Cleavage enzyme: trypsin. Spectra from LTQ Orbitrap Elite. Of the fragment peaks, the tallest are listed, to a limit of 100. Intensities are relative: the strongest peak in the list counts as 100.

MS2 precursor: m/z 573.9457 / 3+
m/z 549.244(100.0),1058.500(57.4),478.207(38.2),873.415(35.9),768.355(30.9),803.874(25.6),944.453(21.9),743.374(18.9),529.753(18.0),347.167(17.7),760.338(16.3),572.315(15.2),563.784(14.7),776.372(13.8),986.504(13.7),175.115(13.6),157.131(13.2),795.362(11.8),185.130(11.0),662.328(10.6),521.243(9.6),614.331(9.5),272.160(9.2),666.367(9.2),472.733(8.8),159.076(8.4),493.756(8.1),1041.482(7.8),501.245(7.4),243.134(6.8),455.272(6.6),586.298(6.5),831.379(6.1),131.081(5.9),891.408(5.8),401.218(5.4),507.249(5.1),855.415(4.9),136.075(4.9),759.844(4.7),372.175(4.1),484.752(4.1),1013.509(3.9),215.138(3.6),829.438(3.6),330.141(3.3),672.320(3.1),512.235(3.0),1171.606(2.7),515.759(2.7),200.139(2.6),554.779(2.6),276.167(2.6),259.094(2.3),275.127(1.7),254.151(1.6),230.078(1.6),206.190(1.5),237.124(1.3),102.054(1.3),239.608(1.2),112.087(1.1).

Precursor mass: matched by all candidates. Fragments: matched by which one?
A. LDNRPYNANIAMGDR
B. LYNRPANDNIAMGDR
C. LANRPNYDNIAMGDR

Option: C; peptide: LANRPNYDNIAMGDR. Matched b and y ions per candidate: 15 for A, 16 for B and 19 for C.

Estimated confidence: 99%
Peaks accounted for: {"y3": 347.167, "y4": 478.207, "y4++": 239.608, "y5": 549.244, "y5++": 275.127, "y6": 662.328, "y7": 776.372, "y8": 891.408, "y13++": 768.355, "y14++": 803.874, "b2": 185.130, "b4": 455.272, "b6": 666.367, "b7": 829.438, "b8": 944.453, "b8++": 472.733, "b9": 1058.500, "b9++": 529.753, "b10++": 586.298, "y3-NH3": 330.141, "y13-NH3++": 759.844, "y14-NH3++": 795.362, "b9-NH3": 1041.482, "b9-NH3++": 521.243, "a2": 157.131, "int(DN)": 230.078, "imm(R-NH3)": 112.087, "imm(Y)": 136.075}